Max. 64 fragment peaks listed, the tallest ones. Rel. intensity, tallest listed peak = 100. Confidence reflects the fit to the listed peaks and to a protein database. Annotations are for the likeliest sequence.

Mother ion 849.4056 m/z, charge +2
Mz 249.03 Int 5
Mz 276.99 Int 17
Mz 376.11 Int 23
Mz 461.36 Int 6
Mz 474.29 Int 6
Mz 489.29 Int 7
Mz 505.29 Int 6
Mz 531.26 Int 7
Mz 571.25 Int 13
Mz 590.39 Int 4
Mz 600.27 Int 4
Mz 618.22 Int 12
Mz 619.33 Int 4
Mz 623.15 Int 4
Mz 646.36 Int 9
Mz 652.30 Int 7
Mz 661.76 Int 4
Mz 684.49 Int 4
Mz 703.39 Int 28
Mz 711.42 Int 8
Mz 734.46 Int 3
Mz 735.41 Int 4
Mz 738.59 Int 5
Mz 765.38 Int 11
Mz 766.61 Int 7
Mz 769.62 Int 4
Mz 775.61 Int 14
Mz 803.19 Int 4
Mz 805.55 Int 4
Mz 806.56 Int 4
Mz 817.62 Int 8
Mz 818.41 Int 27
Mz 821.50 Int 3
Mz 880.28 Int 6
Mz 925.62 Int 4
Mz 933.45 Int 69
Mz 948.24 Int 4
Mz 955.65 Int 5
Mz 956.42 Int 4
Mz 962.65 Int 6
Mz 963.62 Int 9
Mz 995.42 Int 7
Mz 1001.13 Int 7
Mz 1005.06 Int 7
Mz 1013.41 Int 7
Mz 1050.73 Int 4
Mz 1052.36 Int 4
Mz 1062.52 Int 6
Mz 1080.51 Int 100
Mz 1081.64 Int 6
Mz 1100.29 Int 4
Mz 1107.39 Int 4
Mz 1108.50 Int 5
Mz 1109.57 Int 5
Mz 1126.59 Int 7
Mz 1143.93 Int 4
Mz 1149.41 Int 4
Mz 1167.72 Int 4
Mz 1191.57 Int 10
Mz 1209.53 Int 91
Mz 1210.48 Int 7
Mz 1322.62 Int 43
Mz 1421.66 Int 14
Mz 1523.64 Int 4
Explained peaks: 249.03 a2 | 276.99 b2 | 376.11 b3 | 461.36 a4 | 474.29 y4 | 489.29 b4 | 531.26 y5 | 590.39 a5 | 600.27 b5-H2O | 618.22 b5 | 619.33 b5 13C | 646.36 y6 | 703.39 y7 | 711.42 y13 2+ | 765.38 b6 | 818.41 y8 | 880.28 b7 | 933.45 y9 | 995.42 b8 | 1052.36 b9 | 1062.52 y10-H2O | 1080.51 y10 | 1081.64 y10 13C | 1149.41 b10-H2O | 1191.57 y11-H2O | 1209.53 y11 | 1210.48 y11 13C | 1322.62 y12 | 1421.66 y13 | 1523.64 b14
Possible sequences:
#1 FEVIEFDDGS(+27.99)GSVLR: very likely
Modifications: formylation on S10
Molecular formula: C75H112N18O27
Theoretical neutral mass: 1696.7944 Da
Mass error: +1.3 ppm
Matched intensity: 75%
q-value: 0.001
Order taken from the database: F1-E2, S12-L14

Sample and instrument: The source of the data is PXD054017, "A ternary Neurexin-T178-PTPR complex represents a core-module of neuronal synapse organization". The study covers Mus musculus and Rattus norvegicus. Recorded for this sample: material: brain membrane fraction; treatment: affinity purification with anti-NRX1-3; method: Orbitrap Elite, CID top10. The protein sample was treated with trypsin for digestion. Fragmentation mode: CID. The fragment scans are low resolution (about ±0.5 m/z).